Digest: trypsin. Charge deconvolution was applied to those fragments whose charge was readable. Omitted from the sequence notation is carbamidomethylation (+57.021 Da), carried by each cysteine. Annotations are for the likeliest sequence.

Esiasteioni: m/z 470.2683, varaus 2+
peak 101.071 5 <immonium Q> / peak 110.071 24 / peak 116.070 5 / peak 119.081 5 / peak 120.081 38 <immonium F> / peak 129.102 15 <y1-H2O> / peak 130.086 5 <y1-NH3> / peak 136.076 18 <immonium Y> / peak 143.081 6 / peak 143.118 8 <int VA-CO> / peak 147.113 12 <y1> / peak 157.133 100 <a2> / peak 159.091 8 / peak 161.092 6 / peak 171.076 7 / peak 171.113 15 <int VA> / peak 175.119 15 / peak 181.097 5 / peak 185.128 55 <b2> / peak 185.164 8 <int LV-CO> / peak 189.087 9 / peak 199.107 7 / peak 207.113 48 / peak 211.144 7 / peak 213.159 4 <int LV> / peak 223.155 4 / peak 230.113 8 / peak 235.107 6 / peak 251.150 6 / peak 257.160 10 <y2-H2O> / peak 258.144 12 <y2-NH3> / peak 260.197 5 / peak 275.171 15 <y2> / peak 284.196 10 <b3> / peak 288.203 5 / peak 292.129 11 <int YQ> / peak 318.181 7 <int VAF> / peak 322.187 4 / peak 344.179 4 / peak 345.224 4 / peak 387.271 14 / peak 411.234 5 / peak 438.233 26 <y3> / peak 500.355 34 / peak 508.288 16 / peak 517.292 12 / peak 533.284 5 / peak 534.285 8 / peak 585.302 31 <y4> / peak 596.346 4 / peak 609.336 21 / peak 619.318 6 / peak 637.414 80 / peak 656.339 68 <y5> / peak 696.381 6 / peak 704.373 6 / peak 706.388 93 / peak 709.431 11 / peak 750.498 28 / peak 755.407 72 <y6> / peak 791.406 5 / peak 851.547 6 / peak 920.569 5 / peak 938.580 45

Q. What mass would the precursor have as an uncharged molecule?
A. 938.522 Da, obtained as 2 × (m/z − 1.00728).

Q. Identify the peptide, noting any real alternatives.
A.
1. ALVAFYQK (0.99)

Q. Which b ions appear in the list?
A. b2 and b3.

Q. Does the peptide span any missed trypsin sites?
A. No, none.

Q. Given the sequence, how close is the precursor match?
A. Error -0.5 ppm vs. calculated m/z 470.2686.